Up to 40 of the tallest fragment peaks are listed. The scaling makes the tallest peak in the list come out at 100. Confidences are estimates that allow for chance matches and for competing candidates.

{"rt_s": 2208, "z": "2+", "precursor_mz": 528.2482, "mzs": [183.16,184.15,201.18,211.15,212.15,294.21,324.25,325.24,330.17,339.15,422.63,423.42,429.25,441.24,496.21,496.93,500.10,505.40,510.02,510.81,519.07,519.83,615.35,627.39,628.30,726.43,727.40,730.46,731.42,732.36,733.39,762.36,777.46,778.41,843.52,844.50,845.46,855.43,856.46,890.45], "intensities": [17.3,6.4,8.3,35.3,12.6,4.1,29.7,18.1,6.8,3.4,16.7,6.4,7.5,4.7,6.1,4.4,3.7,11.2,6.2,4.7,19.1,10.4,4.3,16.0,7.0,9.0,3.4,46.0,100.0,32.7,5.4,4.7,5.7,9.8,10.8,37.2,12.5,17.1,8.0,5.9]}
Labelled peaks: [(183.16, "b2-H2O"), (201.18, "b2"), (294.21, "y2"), (330.17, "b3"), (429.25, "b4"), (441.24, "y3"), (519.07, "p-H2O 2+"), (615.35, "b5"), (627.39, "y4"), (628.30, "y4 isotope"), (726.43, "y5"), (727.40, "y5 isotope"), (762.36, "b6"), (855.43, "y6"), (856.46, "y6 isotope"), (890.45, "b7")]
Plausible peptides:
#1 AEEVWM[Oxidation]KF (confidence 0.99)
Precursor error: +2.3 ppm
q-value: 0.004
Cleavage: one end was not made by the enzyme
Stretches of unproven order: A1-E2

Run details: Experimental condition: run type: standard; material: synthetic tryptic peptide pool. The peptide ions were fragmented by CID; the mass spectrometer was Orbitrap Fusion ETD. Fragment masses are of low resolution, good to about 0.5 m/z. The sample consists of synthetic peptides.